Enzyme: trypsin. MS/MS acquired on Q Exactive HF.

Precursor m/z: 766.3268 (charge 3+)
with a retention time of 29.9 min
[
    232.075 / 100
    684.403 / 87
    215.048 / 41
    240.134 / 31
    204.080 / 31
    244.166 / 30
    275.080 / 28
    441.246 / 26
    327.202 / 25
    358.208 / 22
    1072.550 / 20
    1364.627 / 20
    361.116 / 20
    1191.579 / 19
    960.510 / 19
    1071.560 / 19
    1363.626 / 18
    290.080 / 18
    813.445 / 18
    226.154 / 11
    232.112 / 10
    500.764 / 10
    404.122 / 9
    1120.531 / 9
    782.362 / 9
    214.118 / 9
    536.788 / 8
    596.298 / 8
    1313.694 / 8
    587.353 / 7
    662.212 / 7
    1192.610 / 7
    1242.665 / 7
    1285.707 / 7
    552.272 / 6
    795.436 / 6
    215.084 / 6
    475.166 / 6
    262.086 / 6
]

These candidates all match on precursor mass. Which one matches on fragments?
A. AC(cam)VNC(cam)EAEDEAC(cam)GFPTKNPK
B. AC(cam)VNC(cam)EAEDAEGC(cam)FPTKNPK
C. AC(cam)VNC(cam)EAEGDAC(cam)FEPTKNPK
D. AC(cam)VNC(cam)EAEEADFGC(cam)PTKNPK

The answer is C. Ion types: b and y; matched: 7 for A, 7 for B, 12 for C and 7 for D.

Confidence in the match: 0.99
Peak annotations:
| m/z | ion |
|---|---|
| 204.080 | a2 |
| 214.118 | internal VN |
| 226.154 | y2-H2O |
| 232.075 | b2 |
| 244.166 | y2 |
| 262.086 | internal C(cam)E-CO |
| 275.080 | internal NC(cam) |
| 290.080 | internal C(cam)E |
| 327.202 | internal PTK |
| 358.208 | y3 |
| 361.116 | internal C(cam)EA |
| 404.122 | internal NC(cam)E |
| 441.246 | internal PTKN |
| 587.353 | y5 |
| 596.298 | y10^2 |
| 684.403 | y6 |
| 782.362 | y14^2 |
| 795.436 | y7-H2O |
| 813.445 | y7 |
| 960.510 | y8 |
| 1120.531 | y9 |
| 1191.579 | y10 |
| 1363.626 | y12 |
| 1364.627 | y12 13C |